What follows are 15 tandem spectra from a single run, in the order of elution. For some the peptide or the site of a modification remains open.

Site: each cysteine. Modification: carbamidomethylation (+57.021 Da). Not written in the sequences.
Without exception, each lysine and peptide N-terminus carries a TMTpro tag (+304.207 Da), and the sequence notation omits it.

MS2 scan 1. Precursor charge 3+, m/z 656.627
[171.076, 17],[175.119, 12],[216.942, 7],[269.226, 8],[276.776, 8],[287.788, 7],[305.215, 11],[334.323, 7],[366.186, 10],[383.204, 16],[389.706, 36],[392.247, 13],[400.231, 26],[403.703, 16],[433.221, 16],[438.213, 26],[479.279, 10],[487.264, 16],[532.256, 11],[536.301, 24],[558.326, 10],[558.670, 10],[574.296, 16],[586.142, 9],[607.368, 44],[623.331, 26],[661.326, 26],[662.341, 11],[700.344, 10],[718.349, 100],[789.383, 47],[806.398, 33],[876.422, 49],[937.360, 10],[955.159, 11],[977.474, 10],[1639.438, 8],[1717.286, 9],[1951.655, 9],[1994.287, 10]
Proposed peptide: SSGSGS(+79.97)GSTSAGSSSPGAR (confidence 95%)
Fragment annotation: y1 (175.119) | tag ion (305.215) | y4-NH3 (383.204) | b1 (392.247) | y4 (400.231) | b2 (479.279) | y5 (487.264) | b3 (536.301) | y6 (574.296) | b4 (623.331) | y7 (661.326) | b5-H2O (662.341) | y8-H2O (700.344) | y8 (718.349) | y9 (789.383) | b7-H3PO4 (806.398) | y10 (876.422) | y11 (977.474)

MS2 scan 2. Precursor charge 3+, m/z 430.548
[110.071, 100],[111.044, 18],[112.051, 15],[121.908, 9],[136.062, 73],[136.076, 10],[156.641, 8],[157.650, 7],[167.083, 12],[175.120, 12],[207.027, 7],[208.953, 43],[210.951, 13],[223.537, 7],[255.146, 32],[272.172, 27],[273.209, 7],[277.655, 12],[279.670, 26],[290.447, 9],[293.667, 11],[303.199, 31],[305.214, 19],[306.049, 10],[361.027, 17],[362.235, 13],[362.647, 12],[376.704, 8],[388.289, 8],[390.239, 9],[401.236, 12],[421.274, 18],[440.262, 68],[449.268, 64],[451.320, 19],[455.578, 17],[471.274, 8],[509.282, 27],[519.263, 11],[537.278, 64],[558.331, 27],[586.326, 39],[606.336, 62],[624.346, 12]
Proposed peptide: GSHPS(+79.97)PAPR (confidence 99%)
Fragment annotation: imm H (110.071) | y1 (175.120) | y2-NH3 (255.146) | y2 (272.172) | b3++ (293.667) | tag ion (305.214) | b1 (362.235) | b5-H3PO4++ (376.704) | a2 (421.274) | y4 (440.262) | b2 (449.268) | y5-H3PO4 (509.282) | a3 (558.331) | b3 (586.326) | y6-H3PO4 (606.336)

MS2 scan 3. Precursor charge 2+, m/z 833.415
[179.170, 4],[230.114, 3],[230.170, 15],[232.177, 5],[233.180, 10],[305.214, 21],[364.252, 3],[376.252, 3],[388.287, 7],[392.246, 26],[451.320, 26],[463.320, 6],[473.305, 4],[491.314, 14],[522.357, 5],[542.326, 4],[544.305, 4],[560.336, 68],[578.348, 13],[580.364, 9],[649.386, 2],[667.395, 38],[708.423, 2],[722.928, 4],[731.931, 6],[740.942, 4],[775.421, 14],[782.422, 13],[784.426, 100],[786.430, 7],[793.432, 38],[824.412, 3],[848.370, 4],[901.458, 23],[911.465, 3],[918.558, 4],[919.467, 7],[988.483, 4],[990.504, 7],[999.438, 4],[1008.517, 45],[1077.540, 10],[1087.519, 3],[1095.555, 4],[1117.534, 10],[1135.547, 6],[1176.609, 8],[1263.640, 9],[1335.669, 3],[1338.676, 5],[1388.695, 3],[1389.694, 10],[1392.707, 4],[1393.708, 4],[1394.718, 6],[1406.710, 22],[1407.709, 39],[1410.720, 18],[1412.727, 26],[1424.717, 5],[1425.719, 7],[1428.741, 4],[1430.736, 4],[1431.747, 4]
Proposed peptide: SVS(+79.97)PEDSEK (confidence 99%)
Fragment annotation: tag ion (305.214) | a1 (364.252) | b1 (392.246) | y1 (451.320) | a2 (463.320) | b2-H2O (473.305) | b2 (491.314) | b3-H3PO4 (560.336) | y2 (580.364) | y3-H2O (649.386) | y3 (667.395) | y4 (782.422) | precursor-H3PO4++ (784.426) | b5-H3PO4 (786.430) | precursor-H2O++ (824.412) | b6-H3PO4 (901.458) | y5 (911.465) | b7-H3PO4 (988.483) | y6-H2O (990.504) | b6 (999.438) | y6 (1008.517) | y7-H3PO4 (1077.540) | b8-H3PO4 (1117.534) | y8-H3PO4 (1176.609)

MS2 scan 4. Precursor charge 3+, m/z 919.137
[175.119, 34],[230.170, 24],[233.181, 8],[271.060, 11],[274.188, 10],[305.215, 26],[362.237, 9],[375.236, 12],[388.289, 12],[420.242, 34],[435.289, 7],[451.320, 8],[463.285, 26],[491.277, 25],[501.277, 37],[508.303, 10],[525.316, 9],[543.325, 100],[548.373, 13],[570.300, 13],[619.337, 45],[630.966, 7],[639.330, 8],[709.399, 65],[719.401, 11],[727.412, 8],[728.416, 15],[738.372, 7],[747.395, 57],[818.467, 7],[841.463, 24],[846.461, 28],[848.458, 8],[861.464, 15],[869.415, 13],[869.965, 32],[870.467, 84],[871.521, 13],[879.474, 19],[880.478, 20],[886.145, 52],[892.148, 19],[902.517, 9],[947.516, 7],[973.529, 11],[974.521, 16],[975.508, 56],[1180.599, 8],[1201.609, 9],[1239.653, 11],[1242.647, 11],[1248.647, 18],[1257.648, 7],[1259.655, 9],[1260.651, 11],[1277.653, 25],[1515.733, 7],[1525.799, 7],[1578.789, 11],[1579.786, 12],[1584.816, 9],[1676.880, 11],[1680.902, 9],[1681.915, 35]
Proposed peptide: DAQQVEPEGQEKPS(+79.97)PATVR with an M+1 precursor (confidence 99%)
Fragment annotation: y1 (175.119) | y2 (274.188) | tag ion (305.215) | y3 (375.236) | b1 (420.242) | a2 (463.285) | b2 (491.277) | y5-H2O (525.316) | y5 (543.325) | b3 (619.337) | y7-H3PO4 (709.399) | a4 (719.401) | y11-H3PO4++ (728.416) | b4 (747.395) | a5 (818.467) | y13-H3PO4++ (841.463) | b5 (846.461) | precursor-H3PO4+++ (886.145) | a6 (947.516) | int(PEGQEK) (973.529) | b12++ (974.521) | b6 (975.508) | b8 (1201.609) | b11 (1515.733) | y13-H3PO4 (1681.915)

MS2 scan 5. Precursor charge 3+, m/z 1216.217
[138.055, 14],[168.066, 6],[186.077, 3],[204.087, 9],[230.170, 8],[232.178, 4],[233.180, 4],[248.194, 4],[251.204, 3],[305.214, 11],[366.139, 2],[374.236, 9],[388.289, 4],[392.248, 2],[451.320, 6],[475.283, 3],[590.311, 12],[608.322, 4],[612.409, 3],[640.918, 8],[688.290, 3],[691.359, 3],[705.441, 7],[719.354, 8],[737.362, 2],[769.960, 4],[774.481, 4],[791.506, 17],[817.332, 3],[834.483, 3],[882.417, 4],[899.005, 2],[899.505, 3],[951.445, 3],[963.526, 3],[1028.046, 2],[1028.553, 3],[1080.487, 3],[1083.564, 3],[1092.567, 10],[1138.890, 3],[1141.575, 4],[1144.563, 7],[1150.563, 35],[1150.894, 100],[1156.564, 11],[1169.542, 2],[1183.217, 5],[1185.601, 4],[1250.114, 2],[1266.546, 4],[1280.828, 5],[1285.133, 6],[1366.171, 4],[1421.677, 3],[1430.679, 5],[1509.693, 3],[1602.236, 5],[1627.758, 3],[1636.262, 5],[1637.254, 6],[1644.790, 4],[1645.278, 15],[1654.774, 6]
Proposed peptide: ST(+79.97)DEYS(+79.97)EADEEEEEEEGKPSRK with an M+1 precursor (confidence 85%) / S(+79.97)TDEYS(+79.97)EADEEEEEEEGKPSRK with an M+1 precursor (confidence 15%)
Same sequence; the site is what is uncertain.
Fragment annotation for the first candidate: tag ion (305.214) | b1 (392.248) | y1 (451.320) | b2-H3PO4 (475.283) | b3-H3PO4 (590.311) | y5++ (612.409) | y6++ (640.918) | b3 (688.290) | y7++ (705.441) | b4-H3PO4 (719.354) | y8++ (769.960) | y4-NH3 (774.481) | y4 (791.506) | b4 (817.332) | y9++ (834.483) | b5-H3PO4 (882.417) | y10++ (899.005) | y10++ isotope (899.505) | y11++ (963.526) | y12++ (1028.046) | y12++ isotope (1028.553) | y13-H2O++ (1083.564) | y13++ (1092.567) | y14-NH3++ (1141.575) | precursor-H3PO4+++ (1183.217) | y15++ (1185.601) | y16++ (1250.114) | y6 (1280.828) | y18-H3PO4++ (1366.171) | y19-H3PO4++ (1430.679)

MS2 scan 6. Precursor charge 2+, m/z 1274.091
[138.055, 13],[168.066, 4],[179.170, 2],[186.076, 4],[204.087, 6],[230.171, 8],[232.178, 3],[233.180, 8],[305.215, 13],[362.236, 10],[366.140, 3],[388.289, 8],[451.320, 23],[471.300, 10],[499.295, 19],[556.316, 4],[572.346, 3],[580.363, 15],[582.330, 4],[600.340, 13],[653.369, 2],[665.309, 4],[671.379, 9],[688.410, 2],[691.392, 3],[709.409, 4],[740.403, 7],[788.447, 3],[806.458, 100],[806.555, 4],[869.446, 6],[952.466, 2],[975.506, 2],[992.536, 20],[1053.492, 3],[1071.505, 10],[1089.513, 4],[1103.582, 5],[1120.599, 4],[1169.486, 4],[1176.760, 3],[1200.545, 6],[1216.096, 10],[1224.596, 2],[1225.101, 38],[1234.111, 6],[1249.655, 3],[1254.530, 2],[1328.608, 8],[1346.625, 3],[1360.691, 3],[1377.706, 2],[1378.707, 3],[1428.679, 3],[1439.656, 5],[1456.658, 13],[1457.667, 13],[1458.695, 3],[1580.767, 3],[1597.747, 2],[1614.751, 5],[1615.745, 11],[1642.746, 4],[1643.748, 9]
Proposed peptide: GHTAS(+79.97)ESDEQQWPEEK with an M+1 precursor (confidence 80%) / GHTASES(+79.97)DEQQWPEEK with an M+1 precursor (confidence 15%)
Same sequence; the site is what is uncertain.
Fragment annotation for the first candidate: tag ion (305.215) | b1 (362.236) | y1 (451.320) | a2 (471.300) | b2 (499.295) | a3 (572.346) | y2 (580.363) | b3-H2O (582.330) | b3 (600.340) | b4-H2O (653.369) | b4 (671.379) | y3-H2O (691.392) | y3 (709.409) | b5-H3PO4 (740.403) | y4-H2O (788.447) | y4 (806.458) | b6-H3PO4 (869.446) | y5-NH3 (975.506) | y5 (992.536) | b8-H3PO4 (1071.505) | y6 (1120.599) | b8 (1169.486) | b9-H3PO4 (1200.545) | precursor-H3PO4++ (1224.596) | precursor-H3PO4++ isotope (1225.101) | b10-H3PO4 (1328.608) | y8 (1377.706) | y8 isotope (1378.707) | b11-H3PO4 (1456.658) | b11-H3PO4 isotope (1457.667) | b12-H3PO4 (1642.746) | b12-H3PO4 isotope (1643.748)

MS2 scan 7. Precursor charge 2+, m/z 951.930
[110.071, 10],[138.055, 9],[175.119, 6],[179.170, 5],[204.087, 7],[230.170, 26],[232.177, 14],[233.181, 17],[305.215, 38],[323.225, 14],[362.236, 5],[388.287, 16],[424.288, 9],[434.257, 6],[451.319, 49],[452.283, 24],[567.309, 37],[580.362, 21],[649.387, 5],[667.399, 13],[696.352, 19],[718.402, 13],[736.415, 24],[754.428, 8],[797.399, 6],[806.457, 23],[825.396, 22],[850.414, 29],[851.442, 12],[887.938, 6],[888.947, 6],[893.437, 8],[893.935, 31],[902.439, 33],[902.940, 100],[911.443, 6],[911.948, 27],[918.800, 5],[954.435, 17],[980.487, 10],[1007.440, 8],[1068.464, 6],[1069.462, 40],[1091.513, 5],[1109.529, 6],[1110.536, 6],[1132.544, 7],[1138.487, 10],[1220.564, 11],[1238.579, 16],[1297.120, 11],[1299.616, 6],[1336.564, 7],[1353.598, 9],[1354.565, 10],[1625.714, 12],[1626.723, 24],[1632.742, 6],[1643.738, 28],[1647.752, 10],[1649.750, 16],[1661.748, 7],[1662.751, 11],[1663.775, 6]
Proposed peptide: FDEEEDS(+79.97)SEK (confidence 75%) / FDEEEDSS(+79.97)EK (confidence 25%)
Same sequence; the site is what is uncertain.
Fragment annotation for the first candidate: tag ion (305.215) | a1 (424.288) | y1 (451.319) | b1 (452.283) | b2 (567.309) | y2 (580.362) | y3-H2O (649.387) | y3 (667.399) | b3 (696.352) | y4-H3PO4 (736.415) | a4 (797.399) | b4 (825.396) | y5-H3PO4 (851.442) | precursor-H3PO4++ (902.940) | b5 (954.435) | y6-H3PO4 (980.487) | b6 (1069.462) | y7-H3PO4 (1109.529) | y7-H3PO4 isotope (1110.536) | b7-H3PO4 (1138.487) | y8-H3PO4 (1238.579) | y9-H3PO4 (1353.598) | b9-H3PO4 (1354.565)

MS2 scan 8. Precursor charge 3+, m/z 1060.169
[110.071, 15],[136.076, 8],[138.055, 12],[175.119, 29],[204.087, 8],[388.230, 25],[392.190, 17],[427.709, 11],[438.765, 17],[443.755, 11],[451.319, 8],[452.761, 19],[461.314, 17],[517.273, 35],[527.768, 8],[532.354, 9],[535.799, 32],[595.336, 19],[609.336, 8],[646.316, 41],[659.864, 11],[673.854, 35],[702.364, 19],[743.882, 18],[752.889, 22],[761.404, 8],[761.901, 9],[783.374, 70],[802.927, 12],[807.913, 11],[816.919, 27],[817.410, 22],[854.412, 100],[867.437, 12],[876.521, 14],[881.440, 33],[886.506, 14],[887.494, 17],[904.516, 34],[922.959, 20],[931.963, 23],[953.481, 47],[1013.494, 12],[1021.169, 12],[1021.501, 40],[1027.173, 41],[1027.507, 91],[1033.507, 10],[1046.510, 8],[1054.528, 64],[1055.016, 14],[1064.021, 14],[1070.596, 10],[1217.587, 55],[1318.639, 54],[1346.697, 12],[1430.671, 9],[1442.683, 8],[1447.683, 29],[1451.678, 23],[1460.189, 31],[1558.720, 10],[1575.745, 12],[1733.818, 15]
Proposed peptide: RAPSTSPS(+79.97)FEGTQETYTVAHEENVR with an M+1 precursor (confidence 95%)
Fragment annotation: imm H (110.071) | imm Y (136.076) | y1 (175.119) | y3 (388.230) | y6++ (392.190) | y7++ (427.709) | b6-H2O++ (443.755) | b6++ (452.761) | b1 (461.314) | y4 (517.273) | y9++ (527.768) | b2 (532.354) | b8-H3PO4++ (535.799) | b9-H3PO4++ (609.336) | y5 (646.316) | b10-H3PO4++ (673.854) | b11-H3PO4++ (702.364) | b12-H3PO4++ (752.889) | y6 (783.374) | b13-H3PO4++ (816.919) | y7 (854.412) | a6 (876.521) | b14-H3PO4++ (881.440) | b6-H2O (886.506) | b6-NH3 (887.494) | b6 (904.516) | b15-H3PO4++ (931.963) | y8 (953.481) | b16-H3PO4++ (1013.494) | precursor-H3PO4+++ (1027.173) | precursor-H3PO4+++ isotope (1027.507) | y9 (1054.528) | b17-H3PO4++ (1064.021) | b8-H3PO4 (1070.596) | y10 (1217.587) | y11 (1318.639) | b10-H3PO4 (1346.697) | y12 (1447.683) | y13-NH3 (1558.720) | y13 (1575.745) | y15 (1733.818)

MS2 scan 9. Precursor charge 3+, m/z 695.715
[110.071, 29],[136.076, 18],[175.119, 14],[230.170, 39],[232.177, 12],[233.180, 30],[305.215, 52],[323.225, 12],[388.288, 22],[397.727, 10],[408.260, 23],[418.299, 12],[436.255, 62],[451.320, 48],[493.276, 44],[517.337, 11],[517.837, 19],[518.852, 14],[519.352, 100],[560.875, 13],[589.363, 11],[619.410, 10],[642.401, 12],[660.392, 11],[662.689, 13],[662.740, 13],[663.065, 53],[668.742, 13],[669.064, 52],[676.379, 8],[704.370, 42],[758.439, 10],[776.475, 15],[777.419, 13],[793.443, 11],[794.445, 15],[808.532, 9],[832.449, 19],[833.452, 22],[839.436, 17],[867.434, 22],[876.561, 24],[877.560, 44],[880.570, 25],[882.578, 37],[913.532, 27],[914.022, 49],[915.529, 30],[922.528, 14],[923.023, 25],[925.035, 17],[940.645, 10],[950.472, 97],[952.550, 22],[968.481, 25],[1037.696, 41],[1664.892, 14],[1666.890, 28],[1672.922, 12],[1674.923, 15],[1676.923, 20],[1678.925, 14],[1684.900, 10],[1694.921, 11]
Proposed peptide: MGPNYT(+79.97)PGKK (confidence 99%)
Fragment annotation: imm Y (136.076) | tag ion (305.215) | a1 (408.260) | b1 (436.255) | y1 (451.320) | b2 (493.276) | y4++ (519.352) | y5-H3PO4++ (560.875) | y6-H3PO4++ (642.401) | precursor-H3PO4+++ (663.065) | a4 (676.379) | b4 (704.370) | a5 (839.436) | b5 (867.434) | y3 (940.645) | b6-H3PO4 (950.472) | y4 (1037.696)

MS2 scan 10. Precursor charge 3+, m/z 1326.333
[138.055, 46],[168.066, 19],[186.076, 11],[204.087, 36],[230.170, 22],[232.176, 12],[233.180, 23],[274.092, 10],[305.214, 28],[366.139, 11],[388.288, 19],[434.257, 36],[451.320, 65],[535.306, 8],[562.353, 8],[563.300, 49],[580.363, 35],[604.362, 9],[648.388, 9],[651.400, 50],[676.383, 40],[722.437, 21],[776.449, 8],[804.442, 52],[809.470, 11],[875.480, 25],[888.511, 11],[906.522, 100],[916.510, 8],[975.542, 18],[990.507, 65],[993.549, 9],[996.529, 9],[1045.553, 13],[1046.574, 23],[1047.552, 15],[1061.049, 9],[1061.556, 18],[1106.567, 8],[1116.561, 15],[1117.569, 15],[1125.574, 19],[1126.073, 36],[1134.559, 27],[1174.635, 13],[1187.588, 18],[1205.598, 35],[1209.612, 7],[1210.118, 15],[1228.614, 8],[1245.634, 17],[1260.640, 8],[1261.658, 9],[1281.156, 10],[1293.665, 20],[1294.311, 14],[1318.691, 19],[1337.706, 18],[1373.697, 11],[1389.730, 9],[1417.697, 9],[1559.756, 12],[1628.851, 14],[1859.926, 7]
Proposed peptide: EELQAN(+0.98)GSAPAADKEEPAAAGS(+79.97)GAASPSAAEK with an M+1 precursor (confidence 90%)
Fragment annotation: tag ion (305.214) | b1 (434.257) | y1 (451.320) | a2 (535.306) | y2-H2O (562.353) | b2 (563.300) | y2 (580.363) | a3 (648.388) | y3 (651.400) | b3 (676.383) | y4 (722.437) | a4 (776.449) | b4 (804.442) | y5 (809.470) | b5 (875.480) | y6-H2O (888.511) | y6 (906.522) | int(PAADKE) (916.510) | y7-H2O (975.542) | b6 (990.507) | y7 (993.549) | b14++ (996.529) | y8-H2O (1046.574) | b15++ (1061.049) | b15++ isotope (1061.556) | a8 (1106.567) | b16++ (1125.574) | b16++ isotope (1126.073) | b8 (1134.559) | y10-H2O (1174.635) | b9-H2O (1187.588) | b9 (1205.598) | b18++ (1209.612) | b18++ isotope (1210.118) | y12-H3PO4 (1318.691) | b11 (1373.697) | y13-H3PO4 (1389.730) | b13 (1559.756) | y16-H3PO4 (1628.851)

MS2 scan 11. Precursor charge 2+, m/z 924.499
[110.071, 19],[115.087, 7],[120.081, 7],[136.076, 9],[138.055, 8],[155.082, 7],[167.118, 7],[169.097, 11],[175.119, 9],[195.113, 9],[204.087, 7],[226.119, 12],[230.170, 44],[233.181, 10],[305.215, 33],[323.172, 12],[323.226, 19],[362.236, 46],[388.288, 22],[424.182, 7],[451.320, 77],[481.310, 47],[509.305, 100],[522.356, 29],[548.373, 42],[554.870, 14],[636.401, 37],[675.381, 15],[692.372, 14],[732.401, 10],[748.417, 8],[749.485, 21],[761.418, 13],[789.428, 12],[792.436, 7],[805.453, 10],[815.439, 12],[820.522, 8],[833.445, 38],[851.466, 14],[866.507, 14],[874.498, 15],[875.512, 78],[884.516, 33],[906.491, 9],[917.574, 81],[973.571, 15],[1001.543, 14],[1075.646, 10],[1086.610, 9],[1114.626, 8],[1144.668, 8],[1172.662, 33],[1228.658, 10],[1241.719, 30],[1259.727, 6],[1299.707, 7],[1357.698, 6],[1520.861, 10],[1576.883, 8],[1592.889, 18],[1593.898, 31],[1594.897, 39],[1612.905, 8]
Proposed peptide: GFPS(+79.97)GTPALNAK (confidence 85%) / GFPSGT(+79.97)PALNAK (confidence 10%)
Same sequence; the site is what is uncertain.
Fragment annotation for the first candidate: imm F (120.081) | int(PA) (169.097) | tag ion (305.215) | b1 (362.236) | y1 (451.320) | a2 (481.310) | b2 (509.305) | y2 (522.356) | y3 (636.401) | b4-H3PO4 (675.381) | b5-H3PO4 (732.401) | y4 (749.485) | y5 (820.522) | b6-H3PO4 (833.445) | precursor-H3PO4++ (875.512) | y6 (917.574) | b8-H3PO4 (1001.543) | y8 (1075.646) | b9-H3PO4 (1114.626) | y9-H3PO4 (1144.668) | b10-H3PO4 (1228.658) | y10-H3PO4 (1241.719) | b11-H3PO4 (1299.707)

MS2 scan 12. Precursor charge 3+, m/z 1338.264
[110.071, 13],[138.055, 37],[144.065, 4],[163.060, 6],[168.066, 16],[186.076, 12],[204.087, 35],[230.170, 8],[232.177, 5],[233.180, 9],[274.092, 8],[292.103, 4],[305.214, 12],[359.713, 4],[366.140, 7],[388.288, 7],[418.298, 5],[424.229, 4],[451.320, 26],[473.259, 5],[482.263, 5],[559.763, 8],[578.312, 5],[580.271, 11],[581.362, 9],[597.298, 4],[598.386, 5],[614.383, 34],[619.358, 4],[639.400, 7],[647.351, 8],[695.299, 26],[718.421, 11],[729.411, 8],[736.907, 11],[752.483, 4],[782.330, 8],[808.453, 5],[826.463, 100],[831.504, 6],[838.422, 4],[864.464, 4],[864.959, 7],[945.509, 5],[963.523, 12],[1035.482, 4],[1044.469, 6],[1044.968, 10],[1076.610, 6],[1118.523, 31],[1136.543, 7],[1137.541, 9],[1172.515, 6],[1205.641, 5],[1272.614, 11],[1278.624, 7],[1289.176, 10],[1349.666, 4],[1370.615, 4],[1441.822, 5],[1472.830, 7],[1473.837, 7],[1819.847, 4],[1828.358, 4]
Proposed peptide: CDDSPRT(+79.97)PSNTPSAEADWS(+79.97)PGLELHPDYK with an M+2 precursor (confidence 60%) / CDDSPRTPSNT(+79.97)PSAEADWS(+79.97)PGLELHPDYK with an M+2 precursor (confidence 15%) / CDDSPRTPS(+79.97)NTPSAEADWS(+79.97)PGLELHPDYK with an M+2 precursor (confidence 10%) / CDDSPRTPSNTPS(+79.97)AEADWS(+79.97)PGLELHPDYK with an M+2 precursor (confidence 5%)
Same sequence; the site is what is uncertain.
Fragment annotation for the first candidate: imm H (110.071) | tag ion (305.214) | y1 (451.320) | y5-H2O++ (473.259) | y5++ (482.263) | b7-H3PO4++ (559.763) | b2 (580.271) | y2 (614.383) | int(PGLELH) (647.351) | b3 (695.299) | y3 (729.411) | y10++ (736.907) | b4 (782.330) | y4-H2O (808.453) | y4 (826.463) | y12-H3PO4++ (864.464) | y12-H3PO4++ isotope (864.959) | y5-H2O (945.509) | y5 (963.523) | b6 (1035.482) | b17-H3PO4++ (1044.469) | b17-H3PO4++ isotope (1044.968) | y6 (1076.610) | b7-H3PO4 (1118.523) | y7 (1205.641)

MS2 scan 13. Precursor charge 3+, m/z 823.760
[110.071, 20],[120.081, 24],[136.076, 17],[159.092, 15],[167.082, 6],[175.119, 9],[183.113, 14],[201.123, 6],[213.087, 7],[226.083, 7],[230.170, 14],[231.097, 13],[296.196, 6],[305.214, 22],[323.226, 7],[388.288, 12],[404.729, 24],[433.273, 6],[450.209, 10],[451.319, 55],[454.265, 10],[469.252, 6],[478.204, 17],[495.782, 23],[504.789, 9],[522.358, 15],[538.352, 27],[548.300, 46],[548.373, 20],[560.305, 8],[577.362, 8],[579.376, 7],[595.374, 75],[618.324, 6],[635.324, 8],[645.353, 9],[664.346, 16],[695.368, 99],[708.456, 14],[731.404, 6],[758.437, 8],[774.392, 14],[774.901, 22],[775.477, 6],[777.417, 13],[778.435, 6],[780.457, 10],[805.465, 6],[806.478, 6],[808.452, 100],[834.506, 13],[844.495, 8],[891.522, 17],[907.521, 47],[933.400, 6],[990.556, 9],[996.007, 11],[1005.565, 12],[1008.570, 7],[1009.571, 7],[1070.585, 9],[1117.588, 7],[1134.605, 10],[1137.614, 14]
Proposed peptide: GADFLVTEVENGGS(+79.97)LGSK with an M+1 precursor (confidence 99%)
Fragment annotation: imm F (120.081) | int(VT-H2O) (183.113) | int(VT) (201.123) | int(TE-H2O) (213.087) | int(TE) (231.097) | tag ion (305.214) | b2 (433.273) | y1 (451.319) | y2 (538.352) | b3 (548.300) | y3-H2O (577.362) | y3 (595.374) | b4 (695.368) | y4 (708.456) | a5 (780.457) | b5 (808.452) | y6-H3PO4 (834.506) | y7-H3PO4 (891.522) | b6 (907.521) | b7-H2O (990.556) | y8-H3PO4 (1005.565) | b7 (1008.570) | b7 isotope (1009.571) | y9-H3PO4 (1134.605) | b8 (1137.614)

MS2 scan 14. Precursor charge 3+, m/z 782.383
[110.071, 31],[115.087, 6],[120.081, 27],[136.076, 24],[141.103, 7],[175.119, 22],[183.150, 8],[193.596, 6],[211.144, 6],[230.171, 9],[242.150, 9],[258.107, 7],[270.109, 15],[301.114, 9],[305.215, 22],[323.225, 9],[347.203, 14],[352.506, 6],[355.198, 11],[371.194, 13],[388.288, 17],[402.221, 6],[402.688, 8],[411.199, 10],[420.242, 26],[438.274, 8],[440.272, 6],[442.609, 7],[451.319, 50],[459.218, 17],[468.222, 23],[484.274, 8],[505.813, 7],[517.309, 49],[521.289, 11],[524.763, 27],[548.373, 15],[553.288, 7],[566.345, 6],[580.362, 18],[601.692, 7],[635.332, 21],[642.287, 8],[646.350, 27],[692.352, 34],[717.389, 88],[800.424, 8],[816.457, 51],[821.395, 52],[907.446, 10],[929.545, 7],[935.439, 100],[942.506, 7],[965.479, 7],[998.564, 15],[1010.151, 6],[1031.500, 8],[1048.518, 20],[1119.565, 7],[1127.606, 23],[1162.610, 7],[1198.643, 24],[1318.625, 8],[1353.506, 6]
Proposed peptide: DTNGENIAES(+79.97)LVAEGLATR with an M+1 precursor (confidence 99%)
Fragment annotation: y1 (175.119) | int(GLA) (242.150) | int(AEG) (258.107) | int(NGE) (301.114) | tag ion (305.215) | y3 (347.203) | int(AEGL) (371.194) | b1 (420.242) | y5 (517.309) | b2 (521.289) | b3 (635.332) | y6 (646.350) | b4 (692.352) | y7 (717.389) | y8 (816.457) | b5 (821.395) | a6 (907.446) | y9 (929.545) | b6 (935.439) | y10-H3PO4 (998.564) | b7-NH3 (1031.500) | b7 (1048.518) | b8 (1119.565) | y11-H3PO4 (1127.606) | y12-H3PO4 (1198.643)

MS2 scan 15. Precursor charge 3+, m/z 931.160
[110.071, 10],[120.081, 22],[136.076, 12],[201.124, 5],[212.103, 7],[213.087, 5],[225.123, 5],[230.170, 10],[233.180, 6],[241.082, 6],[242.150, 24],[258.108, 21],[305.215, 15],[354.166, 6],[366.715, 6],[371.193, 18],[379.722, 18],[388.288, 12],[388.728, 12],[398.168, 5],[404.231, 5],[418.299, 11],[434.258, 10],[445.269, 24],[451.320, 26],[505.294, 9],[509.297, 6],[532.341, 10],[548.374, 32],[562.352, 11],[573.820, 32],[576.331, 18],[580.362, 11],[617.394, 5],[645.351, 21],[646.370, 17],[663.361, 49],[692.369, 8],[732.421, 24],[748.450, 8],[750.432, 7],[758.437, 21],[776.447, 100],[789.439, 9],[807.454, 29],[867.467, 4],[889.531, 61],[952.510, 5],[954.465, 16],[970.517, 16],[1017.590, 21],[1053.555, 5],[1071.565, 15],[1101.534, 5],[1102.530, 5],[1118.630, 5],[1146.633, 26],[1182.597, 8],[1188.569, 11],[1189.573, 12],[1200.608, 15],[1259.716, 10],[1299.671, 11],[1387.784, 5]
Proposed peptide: LSGTGSAGATIRLY(+79.97)IDSYEK with an M+1 precursor (confidence 25%) / LSGTGSAGATIRLYIDSY(+79.97)EK with an M+1 precursor (confidence 20%) / LSGTGSAGATIRLYIDS(+79.97)YEK with an M+1 precursor (confidence 20%) / LSGTGSAGAT(+79.97)IRLYIDSYEK with an M+1 precursor (confidence 5%)
Same sequence; the site is what is uncertain.
Fragment annotation for the first candidate: imm Y (136.076) | tag ion (305.215) | b1 (418.299) | y1 (451.320) | b3 (562.352) | y2 (580.362) | b6-H2O (789.439) | b6 (807.454)

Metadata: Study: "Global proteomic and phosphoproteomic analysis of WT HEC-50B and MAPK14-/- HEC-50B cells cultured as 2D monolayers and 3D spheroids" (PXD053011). Organism: Homo sapiens. The sample: strain: HEC-50B; material: cells; time: 12 days culture; extract: phosphopeptides (Fe-NTA enrichment); mixed conditions: wild type and MAPK14 knockout, 2D monolayer and 3D spheroid; fraction: 4. Proteins were digested with trypsin. Instrument = Orbitrap Exploris 480; fragmentation = HCD.